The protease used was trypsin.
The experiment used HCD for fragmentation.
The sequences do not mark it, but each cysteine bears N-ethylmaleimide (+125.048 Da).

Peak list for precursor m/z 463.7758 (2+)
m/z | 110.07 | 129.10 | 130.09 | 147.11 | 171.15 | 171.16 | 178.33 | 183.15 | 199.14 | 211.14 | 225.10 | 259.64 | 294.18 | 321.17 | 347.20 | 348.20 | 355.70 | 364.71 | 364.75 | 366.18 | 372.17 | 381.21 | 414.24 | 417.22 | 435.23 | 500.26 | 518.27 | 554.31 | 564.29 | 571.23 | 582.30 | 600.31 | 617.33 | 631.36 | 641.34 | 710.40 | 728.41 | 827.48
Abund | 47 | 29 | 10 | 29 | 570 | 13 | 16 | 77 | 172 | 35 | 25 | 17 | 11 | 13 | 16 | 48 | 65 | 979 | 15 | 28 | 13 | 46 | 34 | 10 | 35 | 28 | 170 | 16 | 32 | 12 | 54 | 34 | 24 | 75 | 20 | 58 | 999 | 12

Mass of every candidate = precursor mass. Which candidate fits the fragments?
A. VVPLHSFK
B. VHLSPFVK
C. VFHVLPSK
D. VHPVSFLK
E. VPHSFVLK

Answer: A

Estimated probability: 0.99
Fragment assignments:
110.07	imm H
129.10	y1-H2O
130.09	y1-NH3
147.11	y1
171.15	a2
183.15	PL-CO internal
199.14	b2
211.14	PL internal
225.10	HS internal
259.64	y4 2+
294.18	y2
348.20	PLH internal
355.70	y6-H2O 2+
364.71	y6 2+
372.17	HSF internal
381.21	y3
414.24	y7 2+
435.23	PLHS internal
500.26	y4-H2O
518.27	y4
582.30	PLHSF internal
631.36	y5
710.40	y6-H2O
728.41	y6
827.48	y7